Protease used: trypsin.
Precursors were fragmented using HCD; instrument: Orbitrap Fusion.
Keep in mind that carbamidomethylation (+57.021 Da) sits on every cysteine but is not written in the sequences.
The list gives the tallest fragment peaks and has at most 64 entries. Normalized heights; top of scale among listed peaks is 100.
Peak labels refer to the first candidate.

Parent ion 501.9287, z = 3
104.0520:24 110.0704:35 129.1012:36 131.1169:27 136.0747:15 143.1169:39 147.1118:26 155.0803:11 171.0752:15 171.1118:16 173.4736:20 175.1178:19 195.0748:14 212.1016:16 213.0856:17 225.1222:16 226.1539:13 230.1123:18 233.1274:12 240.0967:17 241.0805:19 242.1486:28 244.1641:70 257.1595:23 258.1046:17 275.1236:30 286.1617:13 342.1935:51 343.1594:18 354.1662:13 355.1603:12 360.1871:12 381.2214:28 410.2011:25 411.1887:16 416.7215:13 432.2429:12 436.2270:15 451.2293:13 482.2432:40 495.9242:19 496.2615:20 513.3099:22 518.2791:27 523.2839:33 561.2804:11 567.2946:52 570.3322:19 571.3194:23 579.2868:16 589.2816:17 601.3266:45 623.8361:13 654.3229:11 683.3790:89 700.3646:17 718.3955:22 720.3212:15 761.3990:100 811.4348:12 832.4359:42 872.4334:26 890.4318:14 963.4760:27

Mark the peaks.
y1 at 147.1118 | y2 at 244.1641 | y3 at 381.2214 | y4 at 518.2791 | y6 at 718.3955 | y7 at 832.4359 | y7²⁺ at 416.7215 | y8 at 963.4760 | y8²⁺ at 482.2432 | y10²⁺ at 567.2946 | y11²⁺ at 623.8361 | b2 at 258.1046 | y1-H2O at 129.1012 | y2-H2O at 226.1539 | b2-H2O at 240.0967 | b2-NH3 at 241.0805 | b3-NH3 at 354.1662 | b4-H2O at 410.2011 | b4-NH3 at 411.1887 | b5-H2O at 523.2839 | b6-H2O at 654.3229 | a2 at 230.1123 | precursor-H2O³⁺ at 495.9242 | IG-CO internal at 143.1169 | IG internal at 171.1118 | HH internal at 275.1236 | M immonium at 104.0520 | H immonium at 110.0704 | precursor-H2O³⁺ 13C at 496.2615

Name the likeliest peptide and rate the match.
QEIGIMNSLHHPK
Conf.: 0.99

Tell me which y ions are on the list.
y1, y2, y3, y4, y6, y7, y8, y10 and y11.

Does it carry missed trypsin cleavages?
No, none.

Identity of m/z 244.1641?
The ion at m/z 244.1641 is y2, corresponding to the last 2 residues (PK), charge 1+.

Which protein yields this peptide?
Myosin light chain kinase, smooth muscle (H4Q32_011874, A0ABQ8MKI5), residues 624 to 636.